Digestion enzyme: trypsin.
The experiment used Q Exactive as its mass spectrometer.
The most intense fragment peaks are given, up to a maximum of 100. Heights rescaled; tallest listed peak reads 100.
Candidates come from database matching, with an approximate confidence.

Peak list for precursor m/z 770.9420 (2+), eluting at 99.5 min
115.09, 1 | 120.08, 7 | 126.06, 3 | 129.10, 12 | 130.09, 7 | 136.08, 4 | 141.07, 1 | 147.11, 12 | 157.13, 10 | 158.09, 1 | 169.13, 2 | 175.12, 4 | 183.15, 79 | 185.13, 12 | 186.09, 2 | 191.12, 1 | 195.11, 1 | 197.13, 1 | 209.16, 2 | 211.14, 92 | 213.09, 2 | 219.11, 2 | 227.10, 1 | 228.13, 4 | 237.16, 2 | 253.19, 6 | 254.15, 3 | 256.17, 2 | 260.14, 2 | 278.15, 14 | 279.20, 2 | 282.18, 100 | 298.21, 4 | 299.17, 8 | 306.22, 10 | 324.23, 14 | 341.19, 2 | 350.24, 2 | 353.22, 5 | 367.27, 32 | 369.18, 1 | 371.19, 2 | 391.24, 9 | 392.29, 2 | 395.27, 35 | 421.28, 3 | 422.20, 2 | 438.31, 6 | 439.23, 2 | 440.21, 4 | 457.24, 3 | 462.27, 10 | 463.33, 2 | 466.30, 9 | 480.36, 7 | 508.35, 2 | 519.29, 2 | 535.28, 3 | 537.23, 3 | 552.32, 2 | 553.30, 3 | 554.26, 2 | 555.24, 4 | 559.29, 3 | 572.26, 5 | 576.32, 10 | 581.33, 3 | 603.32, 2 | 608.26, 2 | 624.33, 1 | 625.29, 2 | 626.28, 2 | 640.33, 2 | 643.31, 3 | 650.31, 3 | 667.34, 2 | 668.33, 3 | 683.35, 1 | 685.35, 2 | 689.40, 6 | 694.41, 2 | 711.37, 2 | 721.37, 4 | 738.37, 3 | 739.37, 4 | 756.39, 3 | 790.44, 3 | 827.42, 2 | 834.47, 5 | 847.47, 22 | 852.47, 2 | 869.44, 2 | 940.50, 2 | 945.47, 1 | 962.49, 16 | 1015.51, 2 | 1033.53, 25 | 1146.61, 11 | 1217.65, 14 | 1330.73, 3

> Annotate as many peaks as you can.
147.11 = y1 +K, 278.15 = y2 +M, 391.24 = y3 +L, 462.27 = y4 +A, 576.32 = y5 +N, 689.40 = y6 +L, 790.44 = y7 +T, 847.47 = y8 +G, 962.49 = y9 +D, 1033.53 = y10 +A, 1146.61 = y11 +L, 1217.65 = y12 +A, 1330.73 = y13 +L, 211.14 = b2 +IP, 324.23 = b3 +L, 395.27 = b4 +A, 508.35 = b5 +L, 694.41 = b7 +AD, 129.10 = y1-H2O, 130.09 = y1-NH3, 260.14 = y2-H2O, 559.29 = y5-NH3, 945.47 = y9-NH3, 1015.51 = y10-H2O, 306.22 = b3-H2O, 834.47 = b9-H2O, 183.15 = a2, 367.27 = a4, 480.36 = a5, 157.13 = int LA-CO, 158.09 = int NA-CO, 185.13 = int LA, 186.09 = int NA, 228.13 = int LN, 256.17 = int ALA, 282.18 = int PLA, 298.21 = int LAL, 299.17 = int LNA, 371.19 = int ALAD, 466.30 = int PLALA, 581.33 = int PLALAD

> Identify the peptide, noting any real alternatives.
IPLALADGTLNALMK - very strong, 99%

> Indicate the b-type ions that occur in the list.
b2, b3, b4, b5 and b7.

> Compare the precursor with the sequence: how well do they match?
Referenced to the computed m/z of 770.9420, the error is 0.0 ppm.